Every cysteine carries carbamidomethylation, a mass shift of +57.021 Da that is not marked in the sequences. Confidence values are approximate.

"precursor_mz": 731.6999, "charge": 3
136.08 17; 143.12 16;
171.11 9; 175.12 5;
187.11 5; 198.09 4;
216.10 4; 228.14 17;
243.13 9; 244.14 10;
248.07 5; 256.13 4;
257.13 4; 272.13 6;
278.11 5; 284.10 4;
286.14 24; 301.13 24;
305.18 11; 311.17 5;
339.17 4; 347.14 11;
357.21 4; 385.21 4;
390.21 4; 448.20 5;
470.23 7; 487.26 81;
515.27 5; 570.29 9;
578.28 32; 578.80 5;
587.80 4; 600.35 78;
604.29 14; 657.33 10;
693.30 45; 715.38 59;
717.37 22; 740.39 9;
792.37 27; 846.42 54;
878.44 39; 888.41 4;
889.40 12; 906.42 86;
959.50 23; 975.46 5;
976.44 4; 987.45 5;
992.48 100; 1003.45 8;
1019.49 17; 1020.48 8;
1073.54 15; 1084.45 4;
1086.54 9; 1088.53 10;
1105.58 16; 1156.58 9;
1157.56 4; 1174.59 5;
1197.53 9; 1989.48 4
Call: YHFGVLELNTLNVDGSEGTK (firm, 99%)
Bonds covered: 13 of 19
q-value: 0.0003
From protein: 39S ribosomal protein L37, mitochondrial (LOC113504867, A0A7E5WS78)
Stretches of unproven order: Y1-H2, G4-V5, G15-E17, G18-K20
Peaks accounted for: imm. Y = 136.08, internal NT-H2O = 198.09, internal NT = 216.10, internal LN = 228.14, internal LE = 243.13, b2 = 301.13, y3 = 305.18, b3 = 448.20, y6 = 578.28, b10-H2O²⁺ = 578.80, b10²⁺ = 587.80, b5 = 604.29, y7 = 693.30, b6 = 717.37, y8 = 792.37, b7 = 846.42, y9-H2O = 888.41, y9-NH3 = 889.40, y9 = 906.42, b8 = 959.50, y10 = 1019.49, b9 = 1073.54, b10-H2O = 1156.58, b10-NH3 = 1157.56, b10 = 1174.59

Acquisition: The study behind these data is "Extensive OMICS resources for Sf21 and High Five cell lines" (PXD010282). The study's record names Spodoptera frugiperda and Trichoplusia ni. Digestion: trypsin. The software merged each recognised isotope cluster into one peak at charge 1.